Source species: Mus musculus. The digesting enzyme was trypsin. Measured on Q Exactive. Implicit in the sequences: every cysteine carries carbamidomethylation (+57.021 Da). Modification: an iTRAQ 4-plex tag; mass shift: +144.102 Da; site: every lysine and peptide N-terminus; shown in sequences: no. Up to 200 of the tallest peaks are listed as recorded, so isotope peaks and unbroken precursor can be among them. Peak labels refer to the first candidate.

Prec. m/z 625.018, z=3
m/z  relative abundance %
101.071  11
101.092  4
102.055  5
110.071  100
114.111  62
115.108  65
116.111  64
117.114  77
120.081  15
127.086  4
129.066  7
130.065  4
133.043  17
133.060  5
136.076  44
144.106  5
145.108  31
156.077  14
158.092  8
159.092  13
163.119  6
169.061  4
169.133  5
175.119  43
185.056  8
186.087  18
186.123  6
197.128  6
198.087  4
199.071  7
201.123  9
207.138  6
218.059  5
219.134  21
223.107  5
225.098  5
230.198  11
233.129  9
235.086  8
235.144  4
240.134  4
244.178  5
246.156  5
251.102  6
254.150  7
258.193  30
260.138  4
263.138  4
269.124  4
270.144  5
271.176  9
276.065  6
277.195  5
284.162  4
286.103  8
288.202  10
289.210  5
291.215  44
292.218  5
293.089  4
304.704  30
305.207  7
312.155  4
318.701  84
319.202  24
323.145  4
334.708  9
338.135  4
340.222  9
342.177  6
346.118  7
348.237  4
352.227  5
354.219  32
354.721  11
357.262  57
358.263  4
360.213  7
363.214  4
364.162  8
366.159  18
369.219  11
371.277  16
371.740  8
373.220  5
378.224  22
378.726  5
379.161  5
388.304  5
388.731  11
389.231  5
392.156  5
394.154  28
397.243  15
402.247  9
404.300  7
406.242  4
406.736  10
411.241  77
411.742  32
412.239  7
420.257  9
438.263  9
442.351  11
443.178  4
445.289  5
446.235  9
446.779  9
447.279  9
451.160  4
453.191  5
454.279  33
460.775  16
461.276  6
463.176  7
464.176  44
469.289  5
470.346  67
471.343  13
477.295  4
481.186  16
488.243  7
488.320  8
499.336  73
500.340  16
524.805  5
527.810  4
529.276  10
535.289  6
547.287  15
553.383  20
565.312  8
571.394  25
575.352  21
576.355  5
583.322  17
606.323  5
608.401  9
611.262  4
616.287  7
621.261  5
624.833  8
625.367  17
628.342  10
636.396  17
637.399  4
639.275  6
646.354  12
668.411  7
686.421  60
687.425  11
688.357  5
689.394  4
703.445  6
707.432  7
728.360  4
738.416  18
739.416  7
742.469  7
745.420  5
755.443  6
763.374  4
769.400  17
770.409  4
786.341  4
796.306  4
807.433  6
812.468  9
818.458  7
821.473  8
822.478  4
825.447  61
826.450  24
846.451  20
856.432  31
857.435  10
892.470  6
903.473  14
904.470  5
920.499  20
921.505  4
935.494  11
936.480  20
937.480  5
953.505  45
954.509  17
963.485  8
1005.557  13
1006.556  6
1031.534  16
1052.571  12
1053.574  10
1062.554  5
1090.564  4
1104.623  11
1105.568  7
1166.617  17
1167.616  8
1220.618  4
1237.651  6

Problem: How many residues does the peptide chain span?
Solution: 15 amino acid residues.

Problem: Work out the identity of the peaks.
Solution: 175.12 y1+ +R | 288.20 y2+ +I | 488.32 y4+ +SL | 575.35 y5+ +S | 738.42 y6+ +Y | 825.45 y7+ +S | 953.51 y8+ +Q | 1052.57 y9+ +V | 1166.62 y10+ +N | 1237.65 y11+ +A | 258.19 b1+ +L | 371.28 b2+ +I | 499.34 b3+ +Q | 636.40 b4+ +H | 318.70 b4++ | 707.43 b5+ +A | 354.22 b5++ | 821.47 b6+ +N | 411.24 b6++ | 460.78 b7++ +V | 524.81 b8++ +Q | 158.09 y1-NH3+ | 271.18 y2-NH3+ | 807.43 y7-H2O+ | 935.49 y8-H2O+ | 936.48 y8-NH3+ | 1220.62 y11-NH3+ | 230.20 a1+ | 471.34 a3+ | 608.40 a4+ | 186.09 internal-AN | 201.12 internal-SL | 223.11 internal-SY-CO | 251.10 internal-SY | 323.15 internal-HAN | 338.14 internal-SYS | 342.18 internal-NVQ | 379.16 internal-QSY | 101.07 Imm-Q | 110.07 Imm-H | 136.08 Imm-Y | 145.11 whole tag | 114.11 reporter | 115.11 reporter | 116.11 reporter | 117.11 reporter | 319.20 b4++ isotope | 354.72 b5++ isotope | 411.74 b6++ isotope | 461.28 b7++ isotope | 500.34 b3+ isotope | 576.36 y5+ isotope | 637.40 b4+ isotope | 739.42 y6+ isotope | 822.48 b6+ isotope | 826.45 y7+ isotope | 937.48 y8-NH3+ isotope | 954.51 y8+ isotope | 1053.57 y9+ isotope | 1167.62 y10+ isotope

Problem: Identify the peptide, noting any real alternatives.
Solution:
1. LIQHANVQSYSSLIR (0.99)

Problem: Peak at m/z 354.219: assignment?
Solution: At m/z 354.219: b5++, corresponding to the first 5 residues (LIQHA), charge 2+.